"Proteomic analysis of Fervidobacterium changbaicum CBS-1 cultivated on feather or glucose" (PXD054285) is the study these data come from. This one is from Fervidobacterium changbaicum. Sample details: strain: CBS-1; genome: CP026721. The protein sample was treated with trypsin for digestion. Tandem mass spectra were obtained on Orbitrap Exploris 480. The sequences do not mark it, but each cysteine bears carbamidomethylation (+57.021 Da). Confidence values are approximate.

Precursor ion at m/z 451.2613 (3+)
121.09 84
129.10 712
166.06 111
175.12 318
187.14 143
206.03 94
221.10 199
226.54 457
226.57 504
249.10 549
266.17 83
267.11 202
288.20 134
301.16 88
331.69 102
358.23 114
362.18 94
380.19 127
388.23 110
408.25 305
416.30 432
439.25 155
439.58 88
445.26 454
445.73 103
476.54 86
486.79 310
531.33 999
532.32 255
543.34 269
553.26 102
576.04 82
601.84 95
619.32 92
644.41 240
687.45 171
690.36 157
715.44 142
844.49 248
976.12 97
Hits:
1) EHLKEAIDKIR, probability 0.99
Modified residues: none
Formula: C59H102N18O18
Calculated mass: 1350.7619 Da
Explained intensity: 58%
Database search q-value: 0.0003
Peak identities: 175.12 y1, 249.10 b2-H2O, 266.17 y4^2, 267.11 b2, 288.20 y2, 358.23 y6^2, 362.18 b3-H2O, 380.19 b3, 408.25 y10^3, 416.30 y3, 445.26 parent-H2O^3, 486.79 y8^2, 531.33 y4, 543.34 y9^2, 619.32 b5-H2O, 644.41 y5, 690.36 b6-H2O, 715.44 y6, 844.49 y7